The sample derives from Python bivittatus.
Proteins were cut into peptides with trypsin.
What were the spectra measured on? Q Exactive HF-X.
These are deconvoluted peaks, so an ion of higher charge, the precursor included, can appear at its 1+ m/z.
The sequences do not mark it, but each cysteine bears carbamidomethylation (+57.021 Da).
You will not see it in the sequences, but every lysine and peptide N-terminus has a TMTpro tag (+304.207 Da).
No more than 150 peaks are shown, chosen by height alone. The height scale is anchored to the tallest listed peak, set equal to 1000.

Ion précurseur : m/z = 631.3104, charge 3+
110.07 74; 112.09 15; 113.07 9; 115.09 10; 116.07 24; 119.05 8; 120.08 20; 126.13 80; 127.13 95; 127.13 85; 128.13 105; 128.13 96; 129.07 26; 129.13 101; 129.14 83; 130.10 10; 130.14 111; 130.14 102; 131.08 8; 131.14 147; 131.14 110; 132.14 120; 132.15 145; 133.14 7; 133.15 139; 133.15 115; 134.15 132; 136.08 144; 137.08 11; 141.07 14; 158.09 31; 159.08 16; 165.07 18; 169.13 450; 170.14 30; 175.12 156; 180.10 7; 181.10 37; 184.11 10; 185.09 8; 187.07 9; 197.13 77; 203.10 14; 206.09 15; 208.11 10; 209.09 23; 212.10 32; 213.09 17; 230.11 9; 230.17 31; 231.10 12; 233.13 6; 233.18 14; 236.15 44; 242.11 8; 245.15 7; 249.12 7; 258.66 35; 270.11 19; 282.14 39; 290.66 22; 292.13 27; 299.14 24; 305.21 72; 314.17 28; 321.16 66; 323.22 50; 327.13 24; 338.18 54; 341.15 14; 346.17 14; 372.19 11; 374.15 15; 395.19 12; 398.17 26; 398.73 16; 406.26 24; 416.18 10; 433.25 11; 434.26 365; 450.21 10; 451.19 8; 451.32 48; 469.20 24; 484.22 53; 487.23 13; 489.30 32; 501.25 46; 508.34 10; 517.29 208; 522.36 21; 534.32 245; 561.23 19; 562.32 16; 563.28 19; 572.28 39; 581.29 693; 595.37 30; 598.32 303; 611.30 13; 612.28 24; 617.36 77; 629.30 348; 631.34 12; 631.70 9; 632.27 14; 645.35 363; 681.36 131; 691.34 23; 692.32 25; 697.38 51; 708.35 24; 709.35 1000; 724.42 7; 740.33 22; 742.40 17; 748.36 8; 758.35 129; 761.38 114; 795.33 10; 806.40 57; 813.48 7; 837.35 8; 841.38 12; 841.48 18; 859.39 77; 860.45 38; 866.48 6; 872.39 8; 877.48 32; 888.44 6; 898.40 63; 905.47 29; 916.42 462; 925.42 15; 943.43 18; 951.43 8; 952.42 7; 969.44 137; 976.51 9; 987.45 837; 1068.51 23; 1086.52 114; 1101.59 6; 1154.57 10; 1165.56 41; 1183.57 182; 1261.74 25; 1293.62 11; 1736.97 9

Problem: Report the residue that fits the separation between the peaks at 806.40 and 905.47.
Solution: The spacing comes out at 99.07. That corresponds to valine (V), residue mass 99.07.

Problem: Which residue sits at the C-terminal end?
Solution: R, that is, arginine.

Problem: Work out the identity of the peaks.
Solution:
175.12	y1 +R
338.18	y2 +Y
501.25	y3 +Y
572.28	y4 +A
629.30	y5 +G
758.35	y6 +E
859.39	y7 +T
916.42	y8 +G
987.45	y9 +A
1086.52	y10 +V
1183.57	y11 +P
434.26	b1 +E
581.29	b2 +M(+15.99)
709.35	b3 +Q
806.40	b4 +P
905.47	b5 +V
976.51	b6 +A
158.09	y1-NH3
321.16	y2-NH3
484.22	y3-NH3
612.28	y5-NH3
740.33	y6-H2O
841.38	y7-H2O
898.40	y8-H2O
969.44	y9-H2O
1068.51	y10-H2O
1165.56	y11-H2O
1293.62	y12-H2O
517.29	b2-CH4SO
563.28	b2-H2O
645.35	b3-CH4SO
691.34	b3-H2O
692.32	b3-NH3
742.40	b4-CH4SO
841.48	b5-CH4SO
888.44	b5-NH3
406.26	a1
681.36	a3
877.48	a5
129.07	AG internal
131.08	GT-CO internal
141.07	GT-H2O internal
159.08	GT internal
169.13	PV-CO internal
187.07	EG internal
197.13	PV internal
203.10	TE-CO internal
212.10	AGT-H2O internal
213.09	TE-H2O internal
230.11	AGT internal
231.10	TE internal
292.13	GAY internal
299.14	YY-CO internal
327.13	YY internal
112.09	Imm-R-NH3
136.08	Imm-Y
305.21	cleaved tag
126.13	reporter
127.13	reporter
127.13	reporter
128.13	reporter
128.13	reporter
129.13	reporter
129.14	reporter
130.14	reporter
130.14	reporter
131.14	reporter
131.14	reporter
132.14	reporter
132.15	reporter
133.14	reporter
133.15	reporter
133.15	reporter
134.15	reporter
137.08	Imm-Y M+1
170.14	PV-CO internal M+1

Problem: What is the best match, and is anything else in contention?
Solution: EM(+15.99)QPVAGTEGAYYR
ID confidence: 0.99